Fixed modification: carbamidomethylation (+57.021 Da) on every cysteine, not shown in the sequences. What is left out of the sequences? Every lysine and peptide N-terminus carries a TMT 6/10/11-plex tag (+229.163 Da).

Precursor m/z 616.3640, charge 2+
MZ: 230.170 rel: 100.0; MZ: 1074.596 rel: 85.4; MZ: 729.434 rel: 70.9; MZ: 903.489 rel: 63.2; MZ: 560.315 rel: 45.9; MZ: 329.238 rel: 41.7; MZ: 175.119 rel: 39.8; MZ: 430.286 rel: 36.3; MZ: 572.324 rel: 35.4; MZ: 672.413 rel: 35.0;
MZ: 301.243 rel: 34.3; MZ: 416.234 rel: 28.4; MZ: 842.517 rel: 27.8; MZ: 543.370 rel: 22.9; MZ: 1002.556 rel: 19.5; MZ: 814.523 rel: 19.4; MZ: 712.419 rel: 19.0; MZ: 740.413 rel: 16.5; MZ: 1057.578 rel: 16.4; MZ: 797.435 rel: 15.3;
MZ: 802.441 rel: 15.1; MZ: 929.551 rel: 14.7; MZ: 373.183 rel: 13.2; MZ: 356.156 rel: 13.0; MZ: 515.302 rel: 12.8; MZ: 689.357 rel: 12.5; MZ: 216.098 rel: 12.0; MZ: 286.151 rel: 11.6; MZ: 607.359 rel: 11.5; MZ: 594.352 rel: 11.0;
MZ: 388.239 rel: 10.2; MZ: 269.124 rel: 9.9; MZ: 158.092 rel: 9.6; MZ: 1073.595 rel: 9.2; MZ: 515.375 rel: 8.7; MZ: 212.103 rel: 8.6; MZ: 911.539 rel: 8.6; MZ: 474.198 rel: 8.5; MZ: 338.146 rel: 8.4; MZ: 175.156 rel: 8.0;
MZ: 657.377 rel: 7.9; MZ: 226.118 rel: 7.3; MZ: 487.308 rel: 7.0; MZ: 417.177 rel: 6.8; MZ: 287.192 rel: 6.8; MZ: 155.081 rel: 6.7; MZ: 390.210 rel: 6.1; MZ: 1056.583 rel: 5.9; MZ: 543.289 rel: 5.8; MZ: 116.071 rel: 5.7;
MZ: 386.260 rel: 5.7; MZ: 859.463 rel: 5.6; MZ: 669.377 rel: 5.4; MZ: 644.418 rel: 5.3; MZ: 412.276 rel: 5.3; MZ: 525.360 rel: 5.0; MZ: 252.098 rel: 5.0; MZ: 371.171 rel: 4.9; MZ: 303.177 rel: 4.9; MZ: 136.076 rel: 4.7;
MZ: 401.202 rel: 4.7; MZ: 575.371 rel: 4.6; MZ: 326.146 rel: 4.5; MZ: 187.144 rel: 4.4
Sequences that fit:
- VTIEGLSQR [very strong]
Calculated monoisotopic mass: 1230.7135 Da
Mass error: -0.0 ppm
Intensity explained: 61%
Protein: Threonine synthase-like 2 (Thnsl2, Q80W22)
Protein positions: 465-473
Measured neutral mass: 1230.713 Da
Annotated peaks:
mz,ion
175.119,y1
303.177,y2
390.210,y3
560.315,y5
689.357,y6
802.441,y7
903.489,y8
329.238,b1
430.286,b2
543.370,b3
672.413,b4
729.434,b5
842.517,b6
929.551,b7
158.092,y1-NH3
286.151,y2-NH3
373.183,y3-NH3
543.289,y5-NH3
412.276,b2-H2O
525.360,b3-H2O
911.539,b7-H2O
301.243,a1
515.375,a3
644.418,a4
814.523,a6
607.359,prec-H2O²⁺
216.098,SQ internal
401.202,TIEG internal
230.170,whole tag

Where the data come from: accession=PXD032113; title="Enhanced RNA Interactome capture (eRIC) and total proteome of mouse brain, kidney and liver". Species sampled: Mus musculus. Organ cryosections UV-crosslinked (254 nm) or not, lysed, poly(A) RNPs captured on LNA2.T beads and RNase-eluted; SP3 digestion, TMT10plex labelling, high-pH fractionation; nano-LC C18 on Orbitrap Fusion Lumos, positive DDA. Digestion was done with trypsin. The spectra were recorded on Orbitrap Fusion Lumos.